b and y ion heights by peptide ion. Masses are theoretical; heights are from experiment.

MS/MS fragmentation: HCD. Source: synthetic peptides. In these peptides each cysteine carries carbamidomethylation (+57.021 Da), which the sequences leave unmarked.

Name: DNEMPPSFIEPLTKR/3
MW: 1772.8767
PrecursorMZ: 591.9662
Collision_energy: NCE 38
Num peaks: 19
175.119 37 y1
230.077 80 b2
303.214 5 y2
307.703 10 y5 2+
359.120 46 b3
372.224 1 y6 2+
404.262 7 y3
502.300 4 y8 2+
517.346 6 y4
545.816 7 y9 2+
594.343 33 y10 2+
614.398 99 y5
642.869 100 y11 2+
708.389 4 y12 2+
743.441 44 y6
856.525 35 y7
1003.594 21 y8
1090.625 41 y9
1187.678 48 y10

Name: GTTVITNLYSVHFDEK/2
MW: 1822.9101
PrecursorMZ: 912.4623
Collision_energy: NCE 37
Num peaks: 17
147.113 8 y1
159.076 7 b2
260.124 18 b3
276.155 18 y2
359.193 23 b4
391.182 20 y3
538.251 42 y4
675.310 100 y5
774.378 22 y6
800.451 4 b8
833.428 3 y14 2+
861.410 32 y7
1024.473 28 y8
1137.557 15 y9
1251.600 12 y10
1352.648 31 y11
1465.732 12 y12

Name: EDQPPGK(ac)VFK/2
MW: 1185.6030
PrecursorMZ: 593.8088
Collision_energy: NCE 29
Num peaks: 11
147.113 4 y1
245.077 3 b2
294.181 6 y2
359.218 8 y6 2+
373.135 8 b3
393.250 4 y3
407.745 47 y7 2+
563.355 1 y4
620.377 7 y5
717.429 43 y6
814.482 100 y7

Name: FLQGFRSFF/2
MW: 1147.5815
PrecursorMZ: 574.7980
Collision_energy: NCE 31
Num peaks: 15
166.086 18 y1
261.160 29 b2
313.155 3 y2
375.208 2 b6 2+
389.218 6 b3
418.724 3 b7 2+
444.722 8 y7 2+
501.264 5 y8 2+
556.288 5 y4
703.356 8 y5
760.378 78 y6
836.441 4 b7
888.436 100 y7
983.510 5 b8
1001.520 9 y8

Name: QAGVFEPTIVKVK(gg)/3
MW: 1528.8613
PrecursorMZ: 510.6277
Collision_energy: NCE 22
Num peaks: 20
200.103 5 b2
261.156 6 y1
294.197 5 y4 2+
350.739 8 y5 2+
356.193 6 b4
360.224 3 y2
449.790 100 y7 2+
488.319 18 y3
503.261 6 b5
514.311 6 y8 2+
587.388 56 y4
587.845 9 y9 2+
632.304 30 b6
635.364 2 b12 2+
665.890 4 y11 2+
700.472 27 y5
801.519 16 y6
830.404 15 b8
898.572 18 y7
943.488 4 b9

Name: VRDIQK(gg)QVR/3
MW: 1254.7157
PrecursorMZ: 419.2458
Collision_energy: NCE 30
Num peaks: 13
175.119 35 y1
256.177 6 b2
274.187 47 y2
306.677 6 b5 2+
322.696 6 y4 2+
371.204 53 b3
402.246 100 y3
427.746 7 b6 2+
484.288 51 b4
578.831 13 y8 2+
612.346 53 b5
644.384 38 y4
772.442 4 y5